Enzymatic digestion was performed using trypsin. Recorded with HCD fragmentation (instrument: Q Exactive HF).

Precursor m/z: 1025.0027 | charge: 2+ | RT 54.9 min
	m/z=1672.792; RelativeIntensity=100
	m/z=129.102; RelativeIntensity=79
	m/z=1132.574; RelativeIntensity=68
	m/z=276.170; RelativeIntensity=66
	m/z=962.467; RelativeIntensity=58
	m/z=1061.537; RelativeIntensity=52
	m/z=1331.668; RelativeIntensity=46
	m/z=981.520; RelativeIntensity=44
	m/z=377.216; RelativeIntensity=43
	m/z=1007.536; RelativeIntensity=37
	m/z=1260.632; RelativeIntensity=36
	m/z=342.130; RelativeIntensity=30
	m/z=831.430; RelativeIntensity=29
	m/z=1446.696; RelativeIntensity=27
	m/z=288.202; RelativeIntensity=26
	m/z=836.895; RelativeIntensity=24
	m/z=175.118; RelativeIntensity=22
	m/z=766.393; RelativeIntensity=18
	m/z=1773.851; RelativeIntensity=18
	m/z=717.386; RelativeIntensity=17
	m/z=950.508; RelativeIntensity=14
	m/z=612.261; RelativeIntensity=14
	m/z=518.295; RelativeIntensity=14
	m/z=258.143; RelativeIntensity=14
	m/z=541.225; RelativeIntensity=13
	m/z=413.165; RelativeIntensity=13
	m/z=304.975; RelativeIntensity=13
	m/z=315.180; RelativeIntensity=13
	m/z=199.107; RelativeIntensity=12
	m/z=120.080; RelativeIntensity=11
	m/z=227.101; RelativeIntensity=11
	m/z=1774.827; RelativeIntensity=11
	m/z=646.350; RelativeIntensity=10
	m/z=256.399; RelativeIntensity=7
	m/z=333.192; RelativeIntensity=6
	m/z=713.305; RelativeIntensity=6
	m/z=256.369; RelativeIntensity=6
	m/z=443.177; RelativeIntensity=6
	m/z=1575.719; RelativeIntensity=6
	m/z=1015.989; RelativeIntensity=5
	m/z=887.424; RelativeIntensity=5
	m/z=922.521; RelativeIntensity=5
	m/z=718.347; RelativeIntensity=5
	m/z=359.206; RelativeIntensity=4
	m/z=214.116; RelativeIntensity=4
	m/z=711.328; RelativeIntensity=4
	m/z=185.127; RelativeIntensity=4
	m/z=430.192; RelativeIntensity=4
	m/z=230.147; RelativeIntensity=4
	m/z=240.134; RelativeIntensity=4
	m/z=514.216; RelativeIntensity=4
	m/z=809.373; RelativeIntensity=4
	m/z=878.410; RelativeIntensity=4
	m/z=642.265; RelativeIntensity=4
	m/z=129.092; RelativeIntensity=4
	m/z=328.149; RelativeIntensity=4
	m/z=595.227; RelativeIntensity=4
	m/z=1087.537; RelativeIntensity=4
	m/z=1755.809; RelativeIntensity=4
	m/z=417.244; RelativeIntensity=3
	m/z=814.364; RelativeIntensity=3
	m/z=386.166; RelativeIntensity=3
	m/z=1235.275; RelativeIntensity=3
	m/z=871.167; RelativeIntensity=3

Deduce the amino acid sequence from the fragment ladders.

Taking the precursor at m/z 1025.0027 with its charge of 2+, we get a neutral mass of 2047.991 Da.

Take water plus a proton (19.018) as the start and read the y series from the C-terminus:
y1 175.118: +156.100 = R
y2 288.202: +113.084 = L/I
y3 417.244: +129.042 = E
y4 518.295: +101.051 = T
y5 646.350: +128.055 = Q
y6 717.386: +71.036 = A
y7 831.430: +114.044 = N
y8 962.467: +131.037 = M
y9 1061.537: +99.070 = V
y10 1132.574: +71.037 = A
y11 1260.632: +128.058 = Q
y12 1331.668: +71.036 = A
y13 1446.696: +115.028 = D
y15 1672.792: +226.096 = a gap (could be E + P, in either order)
y16 1773.851: +101.059 = T
Step from the final y ion to the whole peptide (MH+): 275.15 = a gap (could be F + K, or K + M(+15.99), in either order)

The b series is read from the N-terminus and starts from a proton (1.007):
b2 276.170: +275.163 = a gap (could be F + K, in either order)
b3 377.216: +101.046 = T
b ion 1087.537: +710.321 = a gap that this step does not resolve

From these steps alone: [275.163 Da]T[226.096 Da]DAQAVMNAQTELR. Any L could be I.

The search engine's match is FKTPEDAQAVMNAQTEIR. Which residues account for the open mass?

- FK: calculated 275.163, observed 275.163
- PE: calculated 226.095, observed 226.096
The peptide's calculated mass is 2048.000 Da.

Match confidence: confident
Annotated peaks: 175.118: y1; 288.202: y2; 417.244: y3; 518.295: y4; 646.350: y5; 717.386: y6; 831.430: y7; 962.467: y8; 1061.537: y9; 1132.574: y10; 1260.632: y11; 1331.668: y12; 1446.696: y13; 1672.792: y15; 836.895: y15²⁺; 1773.851: y16; 887.424: y16²⁺; 276.170: b2; 377.216: b3; 1087.537: b10; 878.410: y16-H2O²⁺; 359.206: b3-H2O; 1015.989: precursor-H2O²⁺; 199.107: TP internal; 227.101: PE internal; 230.147: KT internal; 328.149: TPE internal; 342.130: PED internal; 386.166: DAQA internal; 413.165: PEDA internal; 430.192: AQTE internal; 443.177: TPED internal; 541.225: PEDAQ internal; 612.261: PEDAQA internal; 120.080: F immonium